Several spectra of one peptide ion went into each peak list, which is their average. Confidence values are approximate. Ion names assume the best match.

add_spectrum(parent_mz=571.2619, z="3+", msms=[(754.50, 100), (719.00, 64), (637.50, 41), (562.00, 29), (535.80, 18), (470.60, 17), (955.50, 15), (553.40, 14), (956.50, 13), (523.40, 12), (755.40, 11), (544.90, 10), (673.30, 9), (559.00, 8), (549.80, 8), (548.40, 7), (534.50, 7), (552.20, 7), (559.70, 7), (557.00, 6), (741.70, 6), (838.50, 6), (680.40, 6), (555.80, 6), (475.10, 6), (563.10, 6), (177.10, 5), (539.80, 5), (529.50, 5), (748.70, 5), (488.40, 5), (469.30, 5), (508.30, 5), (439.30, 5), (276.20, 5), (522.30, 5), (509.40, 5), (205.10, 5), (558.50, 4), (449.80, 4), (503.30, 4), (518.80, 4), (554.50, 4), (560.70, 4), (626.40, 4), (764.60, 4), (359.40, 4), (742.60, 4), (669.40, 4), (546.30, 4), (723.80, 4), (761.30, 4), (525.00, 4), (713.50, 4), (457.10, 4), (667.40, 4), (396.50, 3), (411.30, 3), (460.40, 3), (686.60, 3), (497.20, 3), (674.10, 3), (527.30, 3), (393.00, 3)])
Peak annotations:
mz,ion
460.40,y_4
761.30,y_7
449.80,y_8²⁺
523.40,y_9²⁺
637.50,y_11²⁺
719.00,y_12²⁺
754.50,y_13²⁺
205.10,b_2
276.20,b_3
439.30,b_4
552.20,b_5
667.40,b_6
177.10,a_2
Peptide matches:
1) GFAYIDFHDADDAVR, 0.99
Mods: none; Calculated monoisotopic mass: 1710.7638 Da; Bond coverage: 8 of 14; From protein: Multiple RNA-binding domain-containing protein 1 (mrd1, O13620); Species: Schizosaccharomyces pombe; Stretches of unproven order: G1-F2, D9-D11, D12-R15

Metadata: Sample species: Schizosaccharomyces pombe. Fragmentation mode: CID. Fragment tolerance: 0.5 m/z.